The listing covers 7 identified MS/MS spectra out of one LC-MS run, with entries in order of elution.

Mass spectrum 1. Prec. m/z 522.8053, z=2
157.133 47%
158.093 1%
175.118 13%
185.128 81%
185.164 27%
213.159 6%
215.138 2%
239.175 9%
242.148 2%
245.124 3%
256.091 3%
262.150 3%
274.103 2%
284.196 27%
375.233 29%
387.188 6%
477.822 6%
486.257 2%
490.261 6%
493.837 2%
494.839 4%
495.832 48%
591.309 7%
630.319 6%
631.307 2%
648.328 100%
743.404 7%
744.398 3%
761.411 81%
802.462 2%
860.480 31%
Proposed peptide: ALVIGTDISR
Conf.: 99%
Elemental formula: C45H81N13O15 | Bonds covered: 8 of 9
Ions assigned:
175.12,y1
262.15,y2
375.23,y3
490.26,y4
591.31,y5
648.33,y6
761.41,y7
860.48,y8
185.13,b2
284.20,b3
158.09,y1-NH3
245.12,y2-NH3
630.32,y6-H2O
631.31,y6-NH3
743.40,y7-H2O
157.13,a2
185.16,int LV-CO
213.16,int LV
256.09,int GTD-H2O
274.10,int GTD
387.19,int IGTD

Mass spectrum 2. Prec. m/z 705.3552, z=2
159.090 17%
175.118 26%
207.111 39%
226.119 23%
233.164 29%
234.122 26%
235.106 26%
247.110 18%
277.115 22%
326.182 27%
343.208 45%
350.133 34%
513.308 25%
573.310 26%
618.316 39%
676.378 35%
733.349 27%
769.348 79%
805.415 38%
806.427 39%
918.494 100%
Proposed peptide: AYDAAIEYGIPAR
Conf.: 99%
Elemental formula: C64H96N16O20 | Bonds covered: 8 of 12
Ions assigned:
175.12,y1
343.21,y3
513.31,y5
676.38,y6
805.42,y7
918.49,y8
235.11,b2
350.13,b3
326.18,y3-NH3
207.11,a2

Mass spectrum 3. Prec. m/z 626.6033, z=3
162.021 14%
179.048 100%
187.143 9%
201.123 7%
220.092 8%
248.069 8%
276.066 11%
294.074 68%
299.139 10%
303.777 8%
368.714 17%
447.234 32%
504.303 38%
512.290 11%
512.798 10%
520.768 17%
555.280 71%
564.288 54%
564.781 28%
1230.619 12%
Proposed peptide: LRPHPYEFSMYYDC(+57.02)
Conf.: 90%
Elemental formula: C86H116N20O24S2 | Bonds covered: 6 of 13
Ions assigned:
179.05,y1
294.07,y2
504.30,b4
447.23,b7²⁺
520.77,b8²⁺
564.29,b9²⁺
276.07,y2-H2O
555.28,b9-H2O²⁺

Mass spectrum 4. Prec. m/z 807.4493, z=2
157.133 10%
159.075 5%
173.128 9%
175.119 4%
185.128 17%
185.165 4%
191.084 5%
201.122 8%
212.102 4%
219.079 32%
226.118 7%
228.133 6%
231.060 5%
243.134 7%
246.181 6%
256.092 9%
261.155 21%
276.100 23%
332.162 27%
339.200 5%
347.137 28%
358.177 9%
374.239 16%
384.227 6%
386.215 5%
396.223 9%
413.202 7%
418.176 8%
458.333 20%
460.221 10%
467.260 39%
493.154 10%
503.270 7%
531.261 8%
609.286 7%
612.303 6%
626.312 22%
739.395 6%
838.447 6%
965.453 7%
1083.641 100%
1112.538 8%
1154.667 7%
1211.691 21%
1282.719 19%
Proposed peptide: ALM(+15.99)AGAPSVENVLVVK
Conf.: 90%
Elemental formula: C71H124N18O22S | Bonds covered: 7 of 15
Ions assigned:
246.18,y2
458.33,y4
1083.64,y10
1154.67,y11
1211.69,y12
1282.72,y13
185.13,b2
332.16,b3
460.22,b5
531.26,b6
339.20,b4-CH4SO
396.22,b5-CH4SO
467.26,b6-CH4SO
157.13,a2
191.08,int M(+15.99)A-CO
219.08,int M(+15.99)A
226.12,int GAP
276.10,int M(+15.99)AG
347.14,int M(+15.99)AGA
413.20,int PSVE
626.31,int PSVENV

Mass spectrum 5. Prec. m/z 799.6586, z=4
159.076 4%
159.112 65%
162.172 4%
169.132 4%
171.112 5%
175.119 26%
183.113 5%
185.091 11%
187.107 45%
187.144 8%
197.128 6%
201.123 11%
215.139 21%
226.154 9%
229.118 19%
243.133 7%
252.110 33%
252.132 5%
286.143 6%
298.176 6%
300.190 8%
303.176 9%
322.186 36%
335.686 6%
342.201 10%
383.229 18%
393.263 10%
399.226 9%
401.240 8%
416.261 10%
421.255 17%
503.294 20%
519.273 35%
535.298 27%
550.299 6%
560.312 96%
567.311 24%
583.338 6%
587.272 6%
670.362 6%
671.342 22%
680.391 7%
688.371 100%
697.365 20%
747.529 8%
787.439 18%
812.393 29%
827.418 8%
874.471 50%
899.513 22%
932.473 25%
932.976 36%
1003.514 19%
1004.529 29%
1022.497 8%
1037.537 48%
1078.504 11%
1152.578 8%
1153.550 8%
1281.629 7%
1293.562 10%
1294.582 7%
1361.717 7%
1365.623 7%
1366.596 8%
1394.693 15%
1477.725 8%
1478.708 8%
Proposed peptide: SVLTTTIASADLGGRYPSSSDLESVQGSLQR
Conf.: 90%
Elemental formula: C134H223N39O51 | Bonds covered: 11 of 30
Ions assigned:
175.12,y1
303.18,y2
416.26,y3
503.29,y4
560.31,y5
688.37,y6
787.44,y7
1003.51,y9
932.47,y27³⁺
187.11,b2
300.19,b3
401.24,b4
670.36,y6-H2O
671.34,y6-NH3
335.69,y6-H2O²⁺
550.30,y10-NH3²⁺
383.23,b4-H2O
1152.58,b23-H2O²⁺
159.11,a2
159.08,int AS
171.11,int LG
183.11,int SL-H2O
185.09,int PS
187.14,int LT-CO
197.13,int LT-H2O
201.12,int SL
215.14,int LT
229.12,int DL
243.13,int LE

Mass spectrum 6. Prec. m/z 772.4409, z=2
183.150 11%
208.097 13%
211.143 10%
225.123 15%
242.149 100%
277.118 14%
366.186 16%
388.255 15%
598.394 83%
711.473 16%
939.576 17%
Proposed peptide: LQFESLDLPLLQK
Conf.: 90%
Elemental formula: C72H118N16O21 | Bonds covered: 5 of 12
Ions assigned:
388.26,y3
598.39,y5
711.47,y6
939.58,y8
242.15,b2
225.12,b2-NH3
183.15,int LP-CO
211.14,int LP
277.12,int FE

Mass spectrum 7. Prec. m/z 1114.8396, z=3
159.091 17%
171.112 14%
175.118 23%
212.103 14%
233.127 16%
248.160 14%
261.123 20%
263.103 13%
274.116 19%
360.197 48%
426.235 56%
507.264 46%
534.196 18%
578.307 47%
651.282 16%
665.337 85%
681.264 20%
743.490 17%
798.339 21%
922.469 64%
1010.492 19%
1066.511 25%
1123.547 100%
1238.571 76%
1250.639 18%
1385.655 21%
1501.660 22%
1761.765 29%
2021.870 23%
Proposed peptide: VSWYDFVPTLNPYMEDFDGGSGSLSAFGQR
Conf.: 90%
Elemental formula: C152H212N36O48S | Bonds covered: 12 of 29
Ions assigned:
175.12,y1
360.20,y3
507.26,y4
578.31,y5
665.34,y6
922.47,y9
1066.51,y11
1123.55,y12
1238.57,y13
1385.66,y14
651.28,b5
798.34,b6
212.10,int NP
233.13,int PY-CO
261.12,int PY
263.10,int DF
274.12,int SW
426.24,int PTLN
159.09,imm. W

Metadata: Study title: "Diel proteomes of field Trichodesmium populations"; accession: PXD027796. Hand-picked colonies rinsed in filtered seawater, collected on 0.2 µm filters and flash frozen; SDS protein extraction, tube-gel trypsin digestion; 4 h C18 nanoLC gradient on a Q Exactive HF, MS1 m/z 380-1280, data-dependent acquisition. Sample details: organism: Trichodesmium; material: colonies of mixed morphology; setting: open ocean surface, subtropical Atlantic; extract: SDS protein extract, tryptic digest. Enzyme: trypsin. Instrument: Q Exactive HF.